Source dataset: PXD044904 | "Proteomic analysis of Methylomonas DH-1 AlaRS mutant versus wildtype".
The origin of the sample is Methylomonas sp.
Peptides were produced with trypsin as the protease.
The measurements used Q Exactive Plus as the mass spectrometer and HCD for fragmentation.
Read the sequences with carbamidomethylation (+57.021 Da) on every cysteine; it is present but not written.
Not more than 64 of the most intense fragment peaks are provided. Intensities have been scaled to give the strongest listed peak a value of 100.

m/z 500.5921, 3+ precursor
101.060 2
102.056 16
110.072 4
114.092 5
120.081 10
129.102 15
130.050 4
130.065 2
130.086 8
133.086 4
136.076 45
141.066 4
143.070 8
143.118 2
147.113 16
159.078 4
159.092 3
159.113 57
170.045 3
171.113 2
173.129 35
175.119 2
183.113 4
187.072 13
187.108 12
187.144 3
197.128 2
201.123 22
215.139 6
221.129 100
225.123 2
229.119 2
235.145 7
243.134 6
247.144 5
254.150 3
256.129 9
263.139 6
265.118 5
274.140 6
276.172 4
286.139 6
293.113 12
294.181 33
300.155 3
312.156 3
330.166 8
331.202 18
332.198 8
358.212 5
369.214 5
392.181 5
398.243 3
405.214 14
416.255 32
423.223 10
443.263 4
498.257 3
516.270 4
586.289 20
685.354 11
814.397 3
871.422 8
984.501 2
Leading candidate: SVSLELGEVYEFK
Assignment confidence: secure, 99%
Modified residues: none; Molecular formula: C69H106N14O23; Precursor error: -0.7 ppm; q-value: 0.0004; Measured neutral mass: 1498.754 Da; Order not shown by the fragments: S1-V2, L4-E5
Assignments: {"a2": 159.113, "Y immonium": 136.076, "SL-CO internal": 173.129, "y2": 294.181, "SL internal": 201.123, "y4": 586.289, "y1": 147.113, "E immonium": 102.056, "y1-H2O": 129.102, "y3-H2O": 405.214, "GE internal": 187.072, "b2": 187.108, "YE internal": 293.113, "y5": 685.354, "F immonium": 120.081, "y3": 423.223, "b3-H2O": 256.129, "SLE internal": 330.166, "y7": 871.422, "y1-NH3": 130.086, "VY-CO internal": 235.145, "b3": 274.140, "LE-CO internal": 215.139, "LE internal": 243.134, "GEV internal": 286.139, "VY internal": 263.139, "YE-CO internal": 265.118, "b4-H2O": 369.214, "EVY internal": 392.181, "y2-H2O": 276.172, "GE-CO internal": 159.078, "SL-H2O internal": 183.113, "b5": 516.270, "SLE-H2O internal": 312.156, "b5-H2O": 498.257, "ELG internal": 300.155, "y6": 814.397, "EV internal": 229.119, "y8": 984.501, "LE-H2O internal": 225.123, "LG internal": 171.113, "LG-CO internal": 143.118}